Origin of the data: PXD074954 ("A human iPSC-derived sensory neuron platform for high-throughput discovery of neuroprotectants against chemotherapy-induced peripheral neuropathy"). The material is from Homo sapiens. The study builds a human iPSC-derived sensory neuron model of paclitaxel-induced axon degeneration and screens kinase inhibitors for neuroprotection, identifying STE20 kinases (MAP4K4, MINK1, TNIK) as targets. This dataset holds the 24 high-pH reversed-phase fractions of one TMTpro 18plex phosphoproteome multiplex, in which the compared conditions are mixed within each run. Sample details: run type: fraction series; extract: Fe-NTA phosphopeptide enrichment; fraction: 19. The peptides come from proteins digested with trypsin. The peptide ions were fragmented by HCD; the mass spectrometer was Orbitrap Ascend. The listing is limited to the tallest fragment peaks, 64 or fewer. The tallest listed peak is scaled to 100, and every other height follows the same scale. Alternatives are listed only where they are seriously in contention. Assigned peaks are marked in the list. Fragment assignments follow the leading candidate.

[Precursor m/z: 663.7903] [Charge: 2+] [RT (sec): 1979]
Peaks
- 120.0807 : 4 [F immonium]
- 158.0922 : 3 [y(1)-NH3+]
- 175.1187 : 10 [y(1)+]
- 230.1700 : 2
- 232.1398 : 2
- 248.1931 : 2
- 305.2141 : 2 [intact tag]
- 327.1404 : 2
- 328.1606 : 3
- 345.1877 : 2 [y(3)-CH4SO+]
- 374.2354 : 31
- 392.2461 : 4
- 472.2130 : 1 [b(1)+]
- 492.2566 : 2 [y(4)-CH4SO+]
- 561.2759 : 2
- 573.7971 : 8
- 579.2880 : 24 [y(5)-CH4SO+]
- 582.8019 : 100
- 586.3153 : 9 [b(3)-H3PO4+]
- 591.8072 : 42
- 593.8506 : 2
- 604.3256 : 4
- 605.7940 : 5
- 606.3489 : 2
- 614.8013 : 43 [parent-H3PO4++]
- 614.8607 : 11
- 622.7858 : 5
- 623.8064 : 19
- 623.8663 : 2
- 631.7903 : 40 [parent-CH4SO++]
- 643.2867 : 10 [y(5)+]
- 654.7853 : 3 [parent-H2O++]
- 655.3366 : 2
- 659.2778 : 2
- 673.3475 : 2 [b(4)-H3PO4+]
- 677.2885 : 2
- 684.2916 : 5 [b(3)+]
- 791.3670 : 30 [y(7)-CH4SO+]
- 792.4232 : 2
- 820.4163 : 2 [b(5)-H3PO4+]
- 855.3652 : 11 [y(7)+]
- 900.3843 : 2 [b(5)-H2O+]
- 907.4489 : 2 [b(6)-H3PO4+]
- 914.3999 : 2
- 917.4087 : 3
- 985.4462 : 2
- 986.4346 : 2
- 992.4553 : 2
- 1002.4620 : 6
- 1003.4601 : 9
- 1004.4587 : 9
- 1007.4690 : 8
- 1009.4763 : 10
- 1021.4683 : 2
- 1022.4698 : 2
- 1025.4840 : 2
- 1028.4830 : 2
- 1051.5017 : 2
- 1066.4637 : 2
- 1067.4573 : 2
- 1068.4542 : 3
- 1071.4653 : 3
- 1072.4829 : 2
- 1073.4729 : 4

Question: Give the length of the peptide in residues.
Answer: It has 8 residues.

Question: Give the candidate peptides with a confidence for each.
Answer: (tmtpro)-S(ph)PDSFSM(ox)R, high

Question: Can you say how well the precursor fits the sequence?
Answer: The calculated m/z comes out at 663.7897, for an error of +1.0 ppm.

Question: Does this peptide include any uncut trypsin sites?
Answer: The peptide contains none.